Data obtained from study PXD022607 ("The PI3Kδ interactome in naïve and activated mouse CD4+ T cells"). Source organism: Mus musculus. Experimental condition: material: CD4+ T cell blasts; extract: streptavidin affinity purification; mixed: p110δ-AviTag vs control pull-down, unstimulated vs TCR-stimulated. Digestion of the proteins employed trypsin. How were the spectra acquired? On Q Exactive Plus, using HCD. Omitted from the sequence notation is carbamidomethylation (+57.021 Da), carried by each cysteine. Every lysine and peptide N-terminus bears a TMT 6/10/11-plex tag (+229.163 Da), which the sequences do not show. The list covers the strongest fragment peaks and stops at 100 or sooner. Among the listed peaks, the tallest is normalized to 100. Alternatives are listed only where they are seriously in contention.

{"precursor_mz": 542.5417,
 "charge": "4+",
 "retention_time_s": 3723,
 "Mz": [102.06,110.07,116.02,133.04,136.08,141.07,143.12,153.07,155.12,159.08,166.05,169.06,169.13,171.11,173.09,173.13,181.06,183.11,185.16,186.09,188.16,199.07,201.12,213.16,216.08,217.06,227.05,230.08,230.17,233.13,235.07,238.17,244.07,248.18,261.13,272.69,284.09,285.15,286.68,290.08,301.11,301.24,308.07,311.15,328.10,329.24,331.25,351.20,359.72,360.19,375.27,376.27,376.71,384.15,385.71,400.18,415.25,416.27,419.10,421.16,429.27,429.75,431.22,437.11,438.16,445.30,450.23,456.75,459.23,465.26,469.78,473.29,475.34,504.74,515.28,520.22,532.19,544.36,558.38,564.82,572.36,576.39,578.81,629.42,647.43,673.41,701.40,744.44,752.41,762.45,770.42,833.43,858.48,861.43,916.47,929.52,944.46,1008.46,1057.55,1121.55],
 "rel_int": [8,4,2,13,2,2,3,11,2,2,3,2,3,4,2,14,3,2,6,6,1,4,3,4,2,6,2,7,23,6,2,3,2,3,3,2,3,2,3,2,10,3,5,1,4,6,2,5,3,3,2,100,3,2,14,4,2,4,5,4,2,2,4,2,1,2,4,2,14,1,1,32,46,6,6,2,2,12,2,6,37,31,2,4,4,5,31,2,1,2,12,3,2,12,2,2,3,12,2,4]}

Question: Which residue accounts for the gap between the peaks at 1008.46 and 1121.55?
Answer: The observed gap, 113.09, agrees with the residue mass of leucine or isoleucine (L/I), 113.08.

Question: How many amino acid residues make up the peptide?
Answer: Number of residues: 16.

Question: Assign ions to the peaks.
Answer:
* 376.27 = y1
* 475.34 = y2
* 572.36 = b4
* 473.29 = b3
* 701.40 = b5
* 576.39 = y3
* 230.17 = whole tag
* 173.13 = int. TV-CO
* 133.04 = immonium C(cam)
* 861.43 = b6
* 1008.46 = b7
* 544.36 = a4
* 301.11 = int. AND
* 102.06 = immonium E
* 230.08 = int. ND
* 233.13 = int. M[Oxidation]I-CO
* 186.09 = int. AN
* 329.24 = b1
* 185.16 = int. IV-CO
* 308.07 = int. CM[Oxidation]
* 419.10 = int. ECM[Oxidation]-H2O
* 673.41 = a5
* 416.27 = b2
* 171.11 = int. VA
* 629.42 = y4-H2O
* 400.18 = int. VAND
* 647.43 = y4
* 213.16 = int. IV
* 1121.55 = b8
* 421.16 = int. CM[Oxidation]I
* 944.46 = b7-CH4SO
* 360.19 = int. M[Oxidation]IV
* 201.12 = int. TV
* 261.13 = int. M[Oxidation]I
* 833.43 = a6
* 143.12 = int. VA-CO
* 301.24 = a1
* 238.17 = y2^2
* 929.52 = y7-H2O
* 762.45 = y5
* 290.08 = int. EC
* 437.11 = int. ECM[Oxidation]
* 173.09 = int. AT
* 1057.55 = b8-CH4SO
* 744.44 = y5-H2O
* 445.30 = a3
* 429.75 = y6-H2O^2
* 183.11 = int. TV-H2O
* 858.48 = y6-H2O
* 520.22 = int. CM[Oxidation]IV
* 558.38 = y3-H2O
* 285.15 = int. VAN
* 465.26 = y7-H2O^2

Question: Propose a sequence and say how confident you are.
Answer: VSGVECM[Oxidation]IVANDATVK
Est. probability: 99%

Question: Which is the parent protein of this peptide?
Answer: Methylcrotonoyl-CoA carboxylase beta chain, mitochondrial (Mccc2, Q3ULD5), residues 126 to 141.

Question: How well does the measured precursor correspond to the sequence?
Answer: We calculate m/z 542.5430, so the error is -2.5 ppm.

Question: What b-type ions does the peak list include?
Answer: b1, b2, b3, b4, b5, b6, b7 and b8.

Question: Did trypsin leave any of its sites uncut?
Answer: Zero missed sites.